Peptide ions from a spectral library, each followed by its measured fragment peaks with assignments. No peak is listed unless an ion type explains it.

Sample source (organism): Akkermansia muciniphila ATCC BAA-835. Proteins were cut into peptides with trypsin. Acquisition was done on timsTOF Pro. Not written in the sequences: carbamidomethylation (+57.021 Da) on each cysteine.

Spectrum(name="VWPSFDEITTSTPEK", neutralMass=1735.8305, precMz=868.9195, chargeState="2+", msms=[
    (258.160, 56, "a2"),
    (286.155, 67, "b2"),
    (373.208, 34, "y3"),
    (447.186, 15, "internal-PSFD"),
    (474.256, 13, "y4"),
    (576.228, 37, "internal-PSFDE"),
    (689.309, 35, "internal-PSFDEI"),
    (763.381, 46, "y7"),
    (859.916, 11, "precursor-H2O²⁺"),
    (876.462, 18, "y8"),
    (1005.518, 14, "y9"),
    (1433.678, 25, "y13-H2O"),
    (1451.687, 1000, "y13"),
    (1637.771, 117, "y14"),
    (1736.832, 94, "precursor")
])
Match probability: 0.99